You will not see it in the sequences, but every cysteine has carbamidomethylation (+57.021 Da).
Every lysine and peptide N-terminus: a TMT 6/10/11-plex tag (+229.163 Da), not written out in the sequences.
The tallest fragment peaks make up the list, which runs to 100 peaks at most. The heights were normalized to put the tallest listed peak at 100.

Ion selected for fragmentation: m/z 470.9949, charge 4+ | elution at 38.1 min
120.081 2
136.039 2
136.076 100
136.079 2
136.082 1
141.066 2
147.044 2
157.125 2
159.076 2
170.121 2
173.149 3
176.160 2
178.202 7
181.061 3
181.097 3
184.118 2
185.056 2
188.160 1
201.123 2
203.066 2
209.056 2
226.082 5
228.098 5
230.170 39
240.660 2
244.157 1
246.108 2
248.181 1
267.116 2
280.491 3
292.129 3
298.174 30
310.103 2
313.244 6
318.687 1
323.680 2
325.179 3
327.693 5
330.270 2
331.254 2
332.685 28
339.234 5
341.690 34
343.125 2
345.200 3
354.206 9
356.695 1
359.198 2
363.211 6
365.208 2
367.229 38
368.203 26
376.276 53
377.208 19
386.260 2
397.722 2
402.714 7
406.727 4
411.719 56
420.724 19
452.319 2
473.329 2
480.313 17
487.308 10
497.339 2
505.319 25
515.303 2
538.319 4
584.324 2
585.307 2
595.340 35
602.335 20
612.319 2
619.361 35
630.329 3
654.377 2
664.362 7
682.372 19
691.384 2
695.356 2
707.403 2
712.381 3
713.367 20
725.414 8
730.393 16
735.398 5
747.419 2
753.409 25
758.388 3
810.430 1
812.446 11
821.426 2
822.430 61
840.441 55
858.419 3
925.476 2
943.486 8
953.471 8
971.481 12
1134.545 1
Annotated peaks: 376.28: y1 +K, 505.32: y2 +E, 619.36: y3 +N, 747.42: y4 +Q, 367.23: b1 +H, 184.12: b1++, 480.31: b2 +I, 240.66: b2++, 595.34: b3 +D, 298.17: b3++, 682.37: b4 +S, 341.69: b4++, 753.41: b5 +A, 377.21: b5++, 840.44: b6 +S, 420.72: b6++, 971.48: b7 +M, 1134.55: b8 +Y, 487.31: y2-H2O, 244.16: y2-H2O++, 602.34: y3-NH3, 730.39: y4-NH3, 365.21: y4-H2O++, 664.36: b4-H2O, 332.69: b4-H2O++, 735.40: b5-H2O, 368.20: b5-H2O++, 822.43: b6-H2O, 411.72: b6-H2O++, 953.47: b7-H2O, 339.23: a1, 452.32: a2, 654.38: a4, 725.41: a5, 812.45: a6, 943.49: a7, 141.07: int(SA-H2O), 159.08: int(SA), 185.06: int(DS-H2O), 203.07: int(DS), 228.10: int(SAS-H2O), 246.11: int(SAS), 292.13: int(YQ), 136.08: Y immonium, 230.17: tag ion
Putative IDs:
1. HIDSASMYQNEK (99%)
Mods: only the fixed ones
Monoisotopic mass: 1879.9504 Da
Matched intensity: 84%
Backbone bonds with an ion: 11 of 11
Taxon: Mus musculus

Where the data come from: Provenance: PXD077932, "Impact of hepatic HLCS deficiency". This one is from Mus musculus. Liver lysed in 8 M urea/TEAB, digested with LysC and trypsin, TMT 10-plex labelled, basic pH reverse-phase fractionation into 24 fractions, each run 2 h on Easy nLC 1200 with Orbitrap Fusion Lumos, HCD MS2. enzyme=trypsin. Fragment spectra were generated by HCD and measured on Orbitrap Fusion Lumos.